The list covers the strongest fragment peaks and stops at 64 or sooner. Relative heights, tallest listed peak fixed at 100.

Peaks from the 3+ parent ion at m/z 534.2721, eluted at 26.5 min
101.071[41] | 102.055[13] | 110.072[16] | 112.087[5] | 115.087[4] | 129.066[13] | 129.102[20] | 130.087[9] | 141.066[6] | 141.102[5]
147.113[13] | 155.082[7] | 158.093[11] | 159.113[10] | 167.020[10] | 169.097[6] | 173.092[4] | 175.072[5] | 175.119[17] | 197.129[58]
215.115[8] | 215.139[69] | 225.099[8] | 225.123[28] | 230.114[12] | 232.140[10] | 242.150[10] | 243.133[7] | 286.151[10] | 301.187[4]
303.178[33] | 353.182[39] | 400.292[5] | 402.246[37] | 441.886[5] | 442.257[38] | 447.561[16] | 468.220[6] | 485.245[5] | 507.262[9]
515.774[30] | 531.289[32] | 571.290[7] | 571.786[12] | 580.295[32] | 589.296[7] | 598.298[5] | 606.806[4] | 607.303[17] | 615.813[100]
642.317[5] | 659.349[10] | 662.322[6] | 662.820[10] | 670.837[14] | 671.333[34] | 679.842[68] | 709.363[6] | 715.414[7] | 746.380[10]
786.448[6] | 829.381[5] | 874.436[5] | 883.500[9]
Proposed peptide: ELQAERQSQEVAGR - 99%
Modifications: none | Molecular formula: C64H109N23O25 | Theoretical neutral mass: 1599.7965 Da | Source protein: Cingulin (CGN, Q9P2M7) | Protein positions: 643-656
Ion assignments:
y1 175.12
y2 232.14
y3 303.18
y4 402.25
y5 531.29
y6 659.35
y7 746.38
y8 874.44
y9²⁺ 515.77
y10²⁺ 580.30
y11²⁺ 615.81
y12²⁺ 679.84
b2 243.13
y1-NH3 158.09
y2-NH3 215.12
y3-NH3 286.15
y6-NH3 642.32
y9-NH3²⁺ 507.26
y10-H2O²⁺ 571.29
y10-NH3²⁺ 571.79
y11-H2O²⁺ 606.81
y11-NH3²⁺ 607.30
y12-H2O²⁺ 670.84
y12-NH3²⁺ 671.33
b2-H2O 225.12
b3-H2O 353.18
b6-H2O 709.36
a1 102.06
a2 215.14
internal-AG 129.07
internal-LQ 242.15
internal-QAER 485.25
immonium Q 101.07
immonium R-NH3 112.09

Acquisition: The sample was prepared from Homo sapiens. Sample details: method: Q Exactive, LC-MS/MS. Digestion enzyme: trypsin. Fragmentation used: HCD.